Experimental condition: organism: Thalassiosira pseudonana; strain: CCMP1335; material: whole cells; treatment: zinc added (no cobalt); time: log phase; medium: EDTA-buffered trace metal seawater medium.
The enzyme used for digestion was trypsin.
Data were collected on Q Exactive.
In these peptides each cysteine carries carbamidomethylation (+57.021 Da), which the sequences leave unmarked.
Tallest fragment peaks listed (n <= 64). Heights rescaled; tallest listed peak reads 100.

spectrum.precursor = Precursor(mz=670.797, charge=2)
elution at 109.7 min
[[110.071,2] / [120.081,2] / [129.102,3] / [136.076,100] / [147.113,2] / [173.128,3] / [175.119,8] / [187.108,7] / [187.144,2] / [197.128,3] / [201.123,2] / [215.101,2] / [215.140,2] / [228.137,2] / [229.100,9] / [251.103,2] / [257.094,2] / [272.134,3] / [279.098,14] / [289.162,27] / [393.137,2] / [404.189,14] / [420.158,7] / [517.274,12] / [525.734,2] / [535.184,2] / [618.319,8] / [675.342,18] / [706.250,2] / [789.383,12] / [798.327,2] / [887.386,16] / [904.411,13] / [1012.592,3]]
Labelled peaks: 136.076 -> imm Y; 175.119 -> y1; 187.144 -> internal TL-28; 197.128 -> internal TL-18; 215.140 -> internal TL; 251.103 -> internal YD-28; 272.134 -> y2-17; 279.098 -> internal YD; 289.162 -> y2; 393.137 -> internal YDN; 404.189 -> y3; 517.274 -> y4; 618.319 -> y5; 675.342 -> y6; 706.250 -> b6-17; 789.383 -> y7; 887.386 -> y8-17; 904.411 -> y8
Possible identities:
1. CLYDNGTLDNR [confident]
Intensity explained: 83%
Cleavages seen: 8 of 10
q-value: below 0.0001